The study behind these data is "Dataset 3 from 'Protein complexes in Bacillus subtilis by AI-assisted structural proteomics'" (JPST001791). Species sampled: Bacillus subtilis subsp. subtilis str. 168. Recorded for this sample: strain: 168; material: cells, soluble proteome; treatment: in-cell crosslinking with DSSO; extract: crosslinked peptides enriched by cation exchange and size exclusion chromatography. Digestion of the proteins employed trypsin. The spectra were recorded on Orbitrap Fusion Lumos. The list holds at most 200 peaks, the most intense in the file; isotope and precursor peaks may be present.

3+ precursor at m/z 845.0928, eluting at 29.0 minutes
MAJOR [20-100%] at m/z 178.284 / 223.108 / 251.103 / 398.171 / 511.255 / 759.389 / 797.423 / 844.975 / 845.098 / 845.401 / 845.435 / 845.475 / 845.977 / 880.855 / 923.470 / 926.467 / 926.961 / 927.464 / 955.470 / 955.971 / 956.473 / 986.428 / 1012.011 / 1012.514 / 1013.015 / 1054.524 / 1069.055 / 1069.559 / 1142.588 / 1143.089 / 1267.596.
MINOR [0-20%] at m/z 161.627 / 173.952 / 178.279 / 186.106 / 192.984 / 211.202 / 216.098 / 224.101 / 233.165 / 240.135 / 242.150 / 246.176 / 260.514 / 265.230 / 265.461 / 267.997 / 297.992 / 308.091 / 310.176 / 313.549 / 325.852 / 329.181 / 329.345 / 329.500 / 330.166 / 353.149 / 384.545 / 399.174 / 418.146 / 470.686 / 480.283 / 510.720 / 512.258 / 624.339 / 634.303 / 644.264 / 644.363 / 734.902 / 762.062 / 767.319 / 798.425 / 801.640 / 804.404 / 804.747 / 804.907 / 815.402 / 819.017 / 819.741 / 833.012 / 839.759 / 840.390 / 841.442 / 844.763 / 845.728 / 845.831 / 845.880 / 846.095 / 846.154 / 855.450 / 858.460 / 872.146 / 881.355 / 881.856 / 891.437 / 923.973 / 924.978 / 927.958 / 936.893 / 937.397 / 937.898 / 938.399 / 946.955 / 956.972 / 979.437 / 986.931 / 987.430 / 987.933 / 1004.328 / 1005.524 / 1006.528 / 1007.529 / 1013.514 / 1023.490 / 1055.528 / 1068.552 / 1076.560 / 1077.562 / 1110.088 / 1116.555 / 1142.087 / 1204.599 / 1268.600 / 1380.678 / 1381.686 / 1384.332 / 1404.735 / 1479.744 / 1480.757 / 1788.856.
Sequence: SYFLIGADREDIVQEGM[+15.9949]IGLYK (99%)
Modifications: oxidation on M17
Elemental formula: C114H177N27O36S
Calculated mass: 2532.2570 Da
Error: -0.2 ppm
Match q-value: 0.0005
Order not fixed by the main ion series: S1-Y2, G6-A7, D8-D11, G16-I18, G19-L20, Y21-K22
Interpreted peaks: 223.108 (a2), 242.150 (internal IGA), 251.103 (b2), 310.176 (y2), 398.171 (b3), 399.174 (b3 isotope), 480.283 (y4), 511.255 (b4), 512.258 (b4 isotope), 624.339 (b5), 634.303 (b11²⁺), 797.423 (y7), 798.425 (y7 isotope), 804.404 (b14²⁺), 804.907 (b14²⁺ isotope), 845.098 (precursor³⁺), 845.435 (precursor³⁺ isotope), 891.437 (y15²⁺), 923.470 (y17-CH4SO²⁺), 923.973 (y17-CH4SO²⁺ isotope), 926.467 (y8), 927.464 (y8 isotope), 946.955 (y17-NH3²⁺), 955.470 (y17²⁺), 955.971 (y17²⁺ isotope), 956.473 (y17²⁺ 2nd isotope), 956.972 (y17²⁺ 3rd isotope), 1005.524 (b9-H2O), 1006.528 (b9-H2O isotope), 1007.529 (b9-H2O 2nd isotope), 1012.011 (y18²⁺), 1012.514 (y18²⁺ isotope), 1013.015 (y18²⁺ 2nd isotope), 1013.514 (y18²⁺ 3rd isotope), 1054.524 (y9), 1055.528 (y9 isotope), 1068.552 (y19²⁺), 1069.055 (y19²⁺ isotope), 1069.559 (y19²⁺ 2nd isotope), 1110.088 (y20-CH4SO²⁺), 1142.087 (y20²⁺), 1142.588 (y20²⁺ isotope), 1143.089 (y20²⁺ 2nd isotope), 1267.596 (b11), 1268.600 (b11 isotope), 1380.678 (b12), 1381.686 (b12 isotope), 1479.744 (b13), 1480.757 (b13 isotope)